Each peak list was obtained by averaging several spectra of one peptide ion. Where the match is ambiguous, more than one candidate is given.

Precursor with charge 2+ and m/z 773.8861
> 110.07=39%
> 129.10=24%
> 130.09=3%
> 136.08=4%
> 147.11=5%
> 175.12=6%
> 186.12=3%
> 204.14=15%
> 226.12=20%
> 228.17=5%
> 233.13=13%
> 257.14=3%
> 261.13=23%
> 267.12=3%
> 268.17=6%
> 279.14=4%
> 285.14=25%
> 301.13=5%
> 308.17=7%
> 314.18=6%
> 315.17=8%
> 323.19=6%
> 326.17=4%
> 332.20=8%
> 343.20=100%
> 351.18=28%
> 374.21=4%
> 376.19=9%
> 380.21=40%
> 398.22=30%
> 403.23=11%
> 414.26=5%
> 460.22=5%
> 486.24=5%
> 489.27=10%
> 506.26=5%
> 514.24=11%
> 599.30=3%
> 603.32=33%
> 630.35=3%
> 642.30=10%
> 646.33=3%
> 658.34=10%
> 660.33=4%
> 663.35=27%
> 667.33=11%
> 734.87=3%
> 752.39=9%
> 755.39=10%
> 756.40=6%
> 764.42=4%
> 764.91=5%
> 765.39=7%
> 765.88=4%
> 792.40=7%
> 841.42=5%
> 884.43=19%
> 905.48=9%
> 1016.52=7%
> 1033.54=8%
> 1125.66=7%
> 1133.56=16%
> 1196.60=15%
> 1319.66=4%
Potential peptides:
  [Carbamyl]-GLHYQLEPYAQGK: very strong
Calculated monoisotopic mass: 1545.7576 Da
Explained intensity: 41%
Order not fixed by the main ion series: G1-L2, P8-Y9
Matched peaks: 110.07 imm. H; 351.18 b3; 663.35 y6; 129.10 y1-H2O; 884.43 b7; 1196.60 y10; 204.14 y2; 667.33 y11++; 514.24 b4; 403.23 y4; 642.30 b5; 755.39 b6; 905.48 y8; 315.17 y3-NH3; 1033.54 y9; 332.20 y3; 1016.52 y9-NH3; 792.40 y7; 323.19 a3; 756.40 b6 iso1; 314.18 y3-H2O; 147.11 y1; 460.22 int PYAQ; 136.08 imm. Y; 186.12 a2; 130.09 y1-NH3; 646.33 y6-NH3

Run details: Biological source: Escherichia coli. Acquired with HCD fragmentation.